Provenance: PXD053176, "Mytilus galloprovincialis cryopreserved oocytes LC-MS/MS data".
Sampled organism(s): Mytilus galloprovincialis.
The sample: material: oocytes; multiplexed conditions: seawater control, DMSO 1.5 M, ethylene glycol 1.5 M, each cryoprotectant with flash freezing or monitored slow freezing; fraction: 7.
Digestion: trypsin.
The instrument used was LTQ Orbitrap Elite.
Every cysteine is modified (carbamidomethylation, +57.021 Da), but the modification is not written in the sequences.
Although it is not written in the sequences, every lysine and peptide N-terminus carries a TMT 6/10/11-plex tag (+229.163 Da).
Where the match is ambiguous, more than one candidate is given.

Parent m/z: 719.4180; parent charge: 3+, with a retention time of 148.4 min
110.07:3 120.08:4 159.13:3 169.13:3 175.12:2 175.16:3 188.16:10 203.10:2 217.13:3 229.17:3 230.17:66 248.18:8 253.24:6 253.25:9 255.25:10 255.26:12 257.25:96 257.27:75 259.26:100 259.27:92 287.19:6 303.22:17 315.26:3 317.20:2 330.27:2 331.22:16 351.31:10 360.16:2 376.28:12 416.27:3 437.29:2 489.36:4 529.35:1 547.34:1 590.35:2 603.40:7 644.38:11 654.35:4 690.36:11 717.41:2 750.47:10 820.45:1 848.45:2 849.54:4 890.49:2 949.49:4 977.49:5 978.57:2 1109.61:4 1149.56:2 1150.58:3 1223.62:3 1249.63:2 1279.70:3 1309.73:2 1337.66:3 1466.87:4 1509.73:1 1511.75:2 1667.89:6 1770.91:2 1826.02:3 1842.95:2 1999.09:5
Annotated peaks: 376.28: y1 +K | 489.36: y2 +I | 603.40: y3 +N | 750.47: y4 +F | 849.54: y5 +V | 978.57: y6 +E | 1109.61: y7 +M | 1466.87: y8 +K | 1826.02: y11 +PFD | 331.22: b1 +T | 690.36: b4 +PFD | 654.35: b7(2+) +KME | 1667.89: b10 +VFN | 303.22: a1 | 547.34: a3 | 120.08: Imm-F | 230.17: tag ion
Putative IDs:
* TPFDKMEVFNIK (0.99)
Mods: only the fixed ones; Formula: C92[13C]12H165N18[15N]3O25S; Precursor error: +0.1 ppm; Bonds covered: 9 of 11; Protein: Vitellogenin domain-containing protein (MGAL_10B034052, A0A8B6EE10); Observed mass: 2155.232 Da